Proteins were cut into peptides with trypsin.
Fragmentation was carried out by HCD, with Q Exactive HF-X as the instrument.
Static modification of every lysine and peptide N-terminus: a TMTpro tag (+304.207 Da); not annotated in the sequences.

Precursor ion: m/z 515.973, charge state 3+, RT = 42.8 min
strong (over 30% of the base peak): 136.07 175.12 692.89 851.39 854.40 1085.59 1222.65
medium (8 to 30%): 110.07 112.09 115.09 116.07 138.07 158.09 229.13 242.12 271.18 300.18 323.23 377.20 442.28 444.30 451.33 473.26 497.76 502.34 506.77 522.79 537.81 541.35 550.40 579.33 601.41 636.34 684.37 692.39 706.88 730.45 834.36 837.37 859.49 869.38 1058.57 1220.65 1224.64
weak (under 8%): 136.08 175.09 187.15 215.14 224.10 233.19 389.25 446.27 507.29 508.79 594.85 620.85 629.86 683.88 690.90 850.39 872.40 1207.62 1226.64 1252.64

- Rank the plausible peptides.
  RPEEEVLTLR [confident]

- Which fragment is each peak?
  imm R-NH3: 112.09
y1-NH3: 158.09
y1: 175.12
y2-NH3: 271.18
y3: 389.25
b5 2+: 473.26
y4: 502.34
b6 2+: 522.79
b2-NH3: 541.35
b7 2+: 579.33
y5: 601.41
b8-H2O 2+: 620.85
b8 2+: 629.86
y6: 730.45
y7: 859.49
y9: 1085.59

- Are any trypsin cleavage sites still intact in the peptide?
  No site was missed.